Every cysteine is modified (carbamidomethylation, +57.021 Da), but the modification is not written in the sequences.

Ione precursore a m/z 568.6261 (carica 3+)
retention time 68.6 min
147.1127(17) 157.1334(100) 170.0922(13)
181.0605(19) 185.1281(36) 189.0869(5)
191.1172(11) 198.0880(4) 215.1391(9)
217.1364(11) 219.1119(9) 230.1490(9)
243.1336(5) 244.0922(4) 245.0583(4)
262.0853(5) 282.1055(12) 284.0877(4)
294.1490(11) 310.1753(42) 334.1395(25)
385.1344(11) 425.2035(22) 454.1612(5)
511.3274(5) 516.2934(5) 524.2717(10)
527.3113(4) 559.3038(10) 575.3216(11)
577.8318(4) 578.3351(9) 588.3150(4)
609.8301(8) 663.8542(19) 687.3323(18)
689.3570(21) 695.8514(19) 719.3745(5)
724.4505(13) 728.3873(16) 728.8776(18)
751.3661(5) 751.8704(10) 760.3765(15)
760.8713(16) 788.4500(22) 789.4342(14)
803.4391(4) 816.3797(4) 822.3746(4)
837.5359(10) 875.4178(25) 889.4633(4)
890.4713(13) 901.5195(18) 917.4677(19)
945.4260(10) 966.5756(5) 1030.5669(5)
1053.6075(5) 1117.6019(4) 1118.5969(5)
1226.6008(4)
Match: ALEGDTSEIGRPAIM(ox)K (0.99)
PTMs: oxidation on M15
Monoisotopic mass: 1702.8560 Da
Bond coverage: 11 of 15
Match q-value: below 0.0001
Order not fixed by the main ion series: A1-L2, G4-D5, G10-R11, A13-I14
Assignments: 147.1127 [y1], 157.1334 [a2], 185.1281 [b2], 230.1490 [y2-CH4SO], 294.1490 [y2], 511.3274 [y5-CH4SO], 559.3038 [y10²⁺], 575.3216 [y5], 577.8318 [y11-CH4SO²⁺], 609.8301 [y11²⁺], 663.8542 [y13-CH4SO²⁺], 687.3323 [y13-NH3²⁺], 695.8514 [y13²⁺], 724.4505 [y7-CH4SO], 751.3661 [y14-H2O²⁺], 751.8704 [y14-NH3²⁺], 760.3765 [y14²⁺], 760.8713 [y14²⁺ M+1], 788.4500 [y7], 901.5195 [y8], 966.5756 [y9-CH4SO], 1030.5669 [y9], 1053.6075 [y10-CH4SO], 1117.6019 [y10], 1118.5969 [y10 M+1], 1226.6008 [b12]

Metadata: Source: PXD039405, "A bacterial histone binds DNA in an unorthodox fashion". Recorded for this sample: organism: Bdellovibrio bacteriovorus; material: cells; extract: whole cell extract; method: Q Exactive, HCD, 120 min gradient. The digest was prepared with trypsin. Fragmented using HCD.